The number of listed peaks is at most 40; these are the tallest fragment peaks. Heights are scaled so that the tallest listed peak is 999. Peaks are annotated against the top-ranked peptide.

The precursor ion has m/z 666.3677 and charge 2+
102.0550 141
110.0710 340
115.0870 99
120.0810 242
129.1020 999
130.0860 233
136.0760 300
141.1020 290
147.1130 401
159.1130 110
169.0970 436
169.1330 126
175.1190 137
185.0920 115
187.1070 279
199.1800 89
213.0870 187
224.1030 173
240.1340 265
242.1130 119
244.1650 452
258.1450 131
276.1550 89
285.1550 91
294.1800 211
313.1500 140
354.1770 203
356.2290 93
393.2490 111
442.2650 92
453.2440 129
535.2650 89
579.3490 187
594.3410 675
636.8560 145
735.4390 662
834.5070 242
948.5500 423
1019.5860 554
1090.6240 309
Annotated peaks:
120.0810  Imm-F
129.1020  y_1-18
130.0860  y_1-17
141.1020  int. PA-28
147.1130  y_1
169.0970  int. PA
185.0920  int. SP
224.1030  b_3-18
240.1340  int. PAA
242.1130  b_3
285.1550  a_4
294.1800  y_2
313.1500  b_4
354.1770  int. PAAN
393.2490  y_3
442.2650  int. VGVK(cm)
453.2440  int. PAANV
579.3490  y_4
594.3410  y_11^2
735.4390  y_6
834.5070  y_7
948.5500  y_8
1019.5860  y_9
1090.6240  y_10
Proposed peptides:
  GSPAANVGVK(cm)VFK [0.75]
Neutral mass: 1330.721 Da

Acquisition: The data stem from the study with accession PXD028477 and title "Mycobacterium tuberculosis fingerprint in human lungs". The study's record names Homo sapiens and Mycobacterium tuberculosis H37Rv. Proof-of-concept study testing whether pulmonary tuberculosis can be diagnosed from exhaled breath condensate (EBC) by detecting Mycobacterium tuberculosis lipids, lipoarabinomannan and proteins. Label-free proteomics compared individual EBCs from smear-positive adult TB patients and culture- or smear-positive children with healthy adults, healthy children and adults with bacterial pneumonia, and followed some children during anti-TB treatment. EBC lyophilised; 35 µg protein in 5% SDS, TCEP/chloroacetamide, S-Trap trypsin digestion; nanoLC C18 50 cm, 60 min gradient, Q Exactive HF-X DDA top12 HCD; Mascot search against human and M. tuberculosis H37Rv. Sample conditions: material: exhaled breath condensate; extract: total protein, trypsin digest. The digestion used trypsin. Instrument: Q Exactive HF-X.